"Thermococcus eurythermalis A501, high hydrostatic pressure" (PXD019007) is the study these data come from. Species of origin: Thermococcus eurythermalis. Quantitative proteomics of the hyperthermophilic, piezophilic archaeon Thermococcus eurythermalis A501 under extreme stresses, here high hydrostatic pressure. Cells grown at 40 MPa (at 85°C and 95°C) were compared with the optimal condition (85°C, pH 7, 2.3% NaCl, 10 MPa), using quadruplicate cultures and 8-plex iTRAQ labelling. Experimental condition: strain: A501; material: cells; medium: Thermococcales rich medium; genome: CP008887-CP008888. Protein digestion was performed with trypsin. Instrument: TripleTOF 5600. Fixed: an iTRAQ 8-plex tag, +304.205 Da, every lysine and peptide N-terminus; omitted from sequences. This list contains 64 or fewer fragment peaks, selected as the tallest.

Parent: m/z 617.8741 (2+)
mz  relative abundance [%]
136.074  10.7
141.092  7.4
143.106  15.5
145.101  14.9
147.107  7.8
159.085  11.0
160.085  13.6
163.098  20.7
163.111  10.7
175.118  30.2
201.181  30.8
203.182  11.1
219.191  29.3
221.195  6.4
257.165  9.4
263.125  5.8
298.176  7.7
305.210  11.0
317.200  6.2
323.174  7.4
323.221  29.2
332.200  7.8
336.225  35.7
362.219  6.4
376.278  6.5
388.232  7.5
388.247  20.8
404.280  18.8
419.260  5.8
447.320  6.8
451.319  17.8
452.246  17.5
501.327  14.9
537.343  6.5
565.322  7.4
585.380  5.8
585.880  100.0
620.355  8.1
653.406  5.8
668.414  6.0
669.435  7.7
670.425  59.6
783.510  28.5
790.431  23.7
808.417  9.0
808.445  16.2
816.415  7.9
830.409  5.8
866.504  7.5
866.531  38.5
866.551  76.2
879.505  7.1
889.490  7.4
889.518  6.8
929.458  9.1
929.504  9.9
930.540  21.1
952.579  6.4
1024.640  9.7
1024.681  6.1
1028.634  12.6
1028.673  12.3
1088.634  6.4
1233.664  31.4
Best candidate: M[+15.9949]IPVTVVR (0.90)
Molecular formula: C48[13C]7H99N14[15N]O14S
Calculated monoisotopic mass: 1233.7422 Da
Precursor error: -6.9 ppm
Share of listed intensity explained: 27%
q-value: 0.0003
From protein: Calcium-gated potassium channel protein (TEU_02350, A0A097QS30)
Location: 1-8
Species: Thermococcus eurythermalis
Precursor neutral mass: 1233.734 Da
Ion assignments: 585.880 = precursor-64^2+, 670.425 = y6, 175.118 = y1, 783.510 = y7, 452.246 = b1, 305.210 = whole tag, 257.165 = y2-17, 565.322 = b2, 537.343 = a2, 653.406 = y6-17